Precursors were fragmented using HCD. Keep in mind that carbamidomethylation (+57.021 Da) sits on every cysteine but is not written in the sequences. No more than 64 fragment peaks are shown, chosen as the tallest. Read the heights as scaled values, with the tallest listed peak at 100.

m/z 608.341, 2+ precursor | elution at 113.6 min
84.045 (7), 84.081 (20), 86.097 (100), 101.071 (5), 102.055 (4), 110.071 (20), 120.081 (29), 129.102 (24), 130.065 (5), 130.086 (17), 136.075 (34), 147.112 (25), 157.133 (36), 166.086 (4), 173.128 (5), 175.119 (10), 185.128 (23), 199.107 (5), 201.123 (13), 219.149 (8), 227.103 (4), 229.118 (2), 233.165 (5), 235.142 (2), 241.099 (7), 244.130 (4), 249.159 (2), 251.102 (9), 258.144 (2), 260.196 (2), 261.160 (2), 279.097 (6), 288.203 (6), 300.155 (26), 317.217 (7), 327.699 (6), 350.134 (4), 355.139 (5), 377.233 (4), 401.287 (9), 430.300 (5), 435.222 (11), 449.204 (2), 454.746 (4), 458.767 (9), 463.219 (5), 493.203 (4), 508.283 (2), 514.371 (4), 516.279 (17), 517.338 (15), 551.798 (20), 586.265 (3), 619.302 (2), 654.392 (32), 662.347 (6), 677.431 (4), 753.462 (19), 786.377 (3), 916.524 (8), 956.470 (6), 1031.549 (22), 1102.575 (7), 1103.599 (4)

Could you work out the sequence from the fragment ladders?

A precursor at m/z 608.341 with charge 2+ means a neutral mass of 1214.667 Da.

Beginning at water plus a proton (19.018), read the y ions from the C-terminus:
y1 147.112: +128.094 = K
y2 260.196: +113.084 = L/I
y3 317.217: +57.021 = G
y4 430.300: +113.083 = L/I
y5 517.338: +87.038 = S
y6 654.392: +137.054 = H
y7 753.462: +99.070 = V
y8 916.524: +163.062 = Y
y9 1031.549: +115.025 = D
y10 1102.575: +71.026 = A
Taking the last y ion from MH+ leaves 113.10 = L/I

b series read N-terminus first; origin at a proton (1.007):
b2 185.128: +184.121 = a gap that fits A + L/I (order open)
b3 300.155: +115.027 = D
b4 463.219: +163.064 = Y
b(n) 786.377: +323.158 = a gap that fits H + W (order open)
b(n) 956.470: +170.093 = a gap that fits A + V, or G + L/I (order open)
Last b ion to whole peptide (MH+, less water): 241.19 = a gap that fits K + L/I (order open)

So the match is LADYVHSLGLK, and its mass works out to 1214.666 Da. Telling L from I takes more than these masses.

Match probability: 0.99
Interpreted peaks:
mz,ion
84.081,immonium K-NH3
86.097,immonium L/I
110.071,immonium H
129.102,y1-H2O
130.086,y1-NH3
136.075,immonium Y
147.112,y1
157.133,a2
173.128,internal-SL-CO
185.128,b2
201.123,internal-SL
251.102,internal-DY-CO
258.144,internal-SLG
260.196,y2
279.097,internal-DY
300.155,b3
317.217,y3
327.699,y6++
350.134,internal-ADY
377.233,y7++
430.300,y4
435.222,a4
449.204,internal-ADYV
458.767,y8++
463.219,b4
516.279,y9++
517.338,y5
551.798,y10++
654.392,y6
753.462,y7
786.377,b7
916.524,y8
956.470,b9
1031.549,y9
1102.575,y10